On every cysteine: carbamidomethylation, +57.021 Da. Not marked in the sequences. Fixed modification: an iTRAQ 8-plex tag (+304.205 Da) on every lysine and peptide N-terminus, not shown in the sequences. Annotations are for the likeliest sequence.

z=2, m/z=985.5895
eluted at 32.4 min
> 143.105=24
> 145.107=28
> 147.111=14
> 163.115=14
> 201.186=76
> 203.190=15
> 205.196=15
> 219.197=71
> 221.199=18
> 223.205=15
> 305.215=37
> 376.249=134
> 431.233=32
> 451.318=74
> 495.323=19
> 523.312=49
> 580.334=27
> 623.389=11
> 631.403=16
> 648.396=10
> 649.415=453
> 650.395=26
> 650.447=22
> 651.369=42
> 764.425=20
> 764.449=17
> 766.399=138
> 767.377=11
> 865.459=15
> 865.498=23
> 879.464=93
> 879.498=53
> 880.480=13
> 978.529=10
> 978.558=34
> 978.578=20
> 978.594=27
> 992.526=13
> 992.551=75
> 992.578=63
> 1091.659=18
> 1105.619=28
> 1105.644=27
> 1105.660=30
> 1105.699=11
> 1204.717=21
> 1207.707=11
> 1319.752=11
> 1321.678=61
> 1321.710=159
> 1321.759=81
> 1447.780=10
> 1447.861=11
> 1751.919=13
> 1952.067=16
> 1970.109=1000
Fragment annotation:
451.318,y1 +K
649.415,y3 +PT
764.449,y4 +D
865.498,y5 +T
978.578,y6 +L
1091.659,y7 +I
1319.752,y9 +DL
376.249,b1 +A
523.312,b2 +F
580.334,b3 +G
651.369,b4 +A
766.399,b5 +D
879.498,b6 +L
992.578,b7 +I
1105.660,b8 +L
1321.710,b10 +TD
631.403,y3-H2O
495.323,a2
Suggested sequence: AFGADLILTDPTK
Assignment confidence: 99%
Modified residues: only the fixed ones
Elemental formula: C76[13C]14H148N20[15N]2O26
Theoretical neutral mass: 1969.1346 Da
Explained intensity: 40%
Bond coverage: 11 of 12
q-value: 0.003
Precursor neutral mass: 1969.164 Da
Stretches of unproven order: P11-T12

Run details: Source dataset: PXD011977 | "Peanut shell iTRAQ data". Derived from Arachis hypogaea. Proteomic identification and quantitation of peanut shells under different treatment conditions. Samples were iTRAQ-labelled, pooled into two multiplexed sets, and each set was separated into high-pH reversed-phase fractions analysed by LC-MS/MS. Digest: trypsin. The instrument in this experiment was TripleTOF 5600.